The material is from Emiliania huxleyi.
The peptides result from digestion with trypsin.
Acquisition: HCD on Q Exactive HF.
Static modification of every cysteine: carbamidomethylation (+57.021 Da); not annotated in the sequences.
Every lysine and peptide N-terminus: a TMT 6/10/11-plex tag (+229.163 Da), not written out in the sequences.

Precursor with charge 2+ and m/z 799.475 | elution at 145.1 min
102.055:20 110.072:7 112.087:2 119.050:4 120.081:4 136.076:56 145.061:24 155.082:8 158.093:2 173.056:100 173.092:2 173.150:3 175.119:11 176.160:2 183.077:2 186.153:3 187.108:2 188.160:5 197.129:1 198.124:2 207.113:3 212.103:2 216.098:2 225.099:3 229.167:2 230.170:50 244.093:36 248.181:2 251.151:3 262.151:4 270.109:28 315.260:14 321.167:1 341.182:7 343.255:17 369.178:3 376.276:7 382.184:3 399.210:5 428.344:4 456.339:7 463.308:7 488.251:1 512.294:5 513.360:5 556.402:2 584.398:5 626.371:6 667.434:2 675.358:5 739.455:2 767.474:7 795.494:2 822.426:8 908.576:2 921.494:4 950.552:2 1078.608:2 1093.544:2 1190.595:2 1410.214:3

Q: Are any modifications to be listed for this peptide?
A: Yes, the following: oxidation on M5.

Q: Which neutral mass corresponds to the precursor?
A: Using (m/z − 1.00728) × 2, the mass is 1596.935 Da.

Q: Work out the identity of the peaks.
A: 136.08: imm(Y) | 230.17: tag ion | 343.26: b1 | 315.26: a1 | 456.34: b2 | 376.28: y1 | 463.31: y2 | 767.47: prec-CH4SO²⁺ | 626.37: y3 | 513.36: b3 | 584.40: b4 | 428.34: a2 | 950.55: y6-CH4SO | 795.49: b6-CH4SO | 1078.61: y8-CH4SO | 908.58: b7-CH4SO | 739.46: y4 | 556.40: a4 | 667.43: b5-CH4SO

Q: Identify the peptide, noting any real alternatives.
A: IIGAM[Oxidation]QLYSK
Match probability: 99%

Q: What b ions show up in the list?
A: b1, b2, b3 and b4.

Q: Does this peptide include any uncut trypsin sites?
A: None.